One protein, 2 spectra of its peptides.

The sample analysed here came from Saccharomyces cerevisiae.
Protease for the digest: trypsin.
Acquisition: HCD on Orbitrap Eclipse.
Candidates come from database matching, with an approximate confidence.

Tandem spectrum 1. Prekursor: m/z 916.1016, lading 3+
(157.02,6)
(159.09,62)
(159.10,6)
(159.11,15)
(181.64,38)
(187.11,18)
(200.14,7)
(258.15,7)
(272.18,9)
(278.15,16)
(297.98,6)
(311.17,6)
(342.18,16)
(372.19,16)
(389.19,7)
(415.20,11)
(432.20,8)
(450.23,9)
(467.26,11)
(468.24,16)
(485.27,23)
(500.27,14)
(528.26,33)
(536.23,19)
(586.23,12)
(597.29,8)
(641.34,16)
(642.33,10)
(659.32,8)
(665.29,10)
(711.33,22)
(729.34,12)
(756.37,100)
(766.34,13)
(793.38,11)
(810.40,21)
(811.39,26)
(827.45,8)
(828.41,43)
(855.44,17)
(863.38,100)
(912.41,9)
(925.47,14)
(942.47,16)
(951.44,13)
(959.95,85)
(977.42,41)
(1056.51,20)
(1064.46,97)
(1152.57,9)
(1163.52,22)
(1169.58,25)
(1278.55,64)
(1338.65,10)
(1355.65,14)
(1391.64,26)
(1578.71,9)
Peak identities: 278.15 (y2 +MK), 536.23 (y4 +EE), 665.29 (y5 +E), 766.34 (y6 +T), 863.38 (y7 +P), 432.20 (y7²⁺), 977.42 (y8 +N), 1064.46 (y9 +S), 1163.52 (y10 +V), 1278.55 (y11 +D), 1391.64 (y12 +L), 959.95 (y16²⁺), 187.11 (b2 +SV), 258.15 (b3 +A), 372.19 (b4 +N), 485.27 (b5 +I), 729.34 (b7 +ED), 828.41 (b8 +V), 925.47 (b9 +P), 1169.58 (b11 +PF), 1355.65 (b12 +W), 389.19 (y3-H2O), 951.44 (y16-NH3²⁺), 467.26 (b5-H2O), 468.24 (b5-NH3), 597.29 (b6-NH3), 711.33 (b7-H2O), 810.40 (b8-H2O), 811.39 (b8-NH3), 1152.57 (b11-NH3), 1338.65 (b12-NH3), 159.11 (a2), 342.18 (int(PPF)), 415.20 (int(WLD)), 528.26 (int(PPFW)), 586.23 (int(PTEEE)), 641.34 (int(PPFWL)), 659.32 (int(PFWLD)), 756.37 (int(PPFWLD)), 159.09 (immonium W)
Peptide matches:
1) SVANIEDVPPFWLDVSNPTEEEMK: 0.99

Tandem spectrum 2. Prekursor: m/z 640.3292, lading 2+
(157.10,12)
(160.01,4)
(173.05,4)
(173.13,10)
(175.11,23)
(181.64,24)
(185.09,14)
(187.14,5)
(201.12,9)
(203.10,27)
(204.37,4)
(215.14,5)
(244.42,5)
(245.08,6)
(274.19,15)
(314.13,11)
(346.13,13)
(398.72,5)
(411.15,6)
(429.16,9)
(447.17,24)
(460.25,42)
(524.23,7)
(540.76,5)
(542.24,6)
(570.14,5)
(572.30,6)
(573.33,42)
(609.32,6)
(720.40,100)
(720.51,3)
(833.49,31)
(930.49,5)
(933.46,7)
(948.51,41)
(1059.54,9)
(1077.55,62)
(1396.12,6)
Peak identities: 274.19 (y2 +VR), 460.25 (y4 +GE), 573.33 (y5 +L), 720.40 (y6 +F), 833.49 (y7 +I), 948.51 (y8 +D), 1077.55 (y9 +E), 203.10 (b2 +TT), 447.17 (b4 +ED), 1059.54 (y9-H2O), 185.09 (b2-H2O), 314.13 (b3-H2O), 429.16 (b4-H2O), 542.24 (b5-H2O), 175.11 (a2), 245.08 (int(ED)), 346.13 (int(TED))
Peptide matches:
1) TTEDIFLGEVR: 0.99

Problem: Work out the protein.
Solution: Manganese resistance protein MNR2 (MNR2, P35724).

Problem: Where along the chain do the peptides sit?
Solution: SVANIEDVPPFWLDVSNPTEEEMK (489-512), TTEDIFLGEVR (524-534).

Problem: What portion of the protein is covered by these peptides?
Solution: Residue count: 35 covered of 969 total (4%).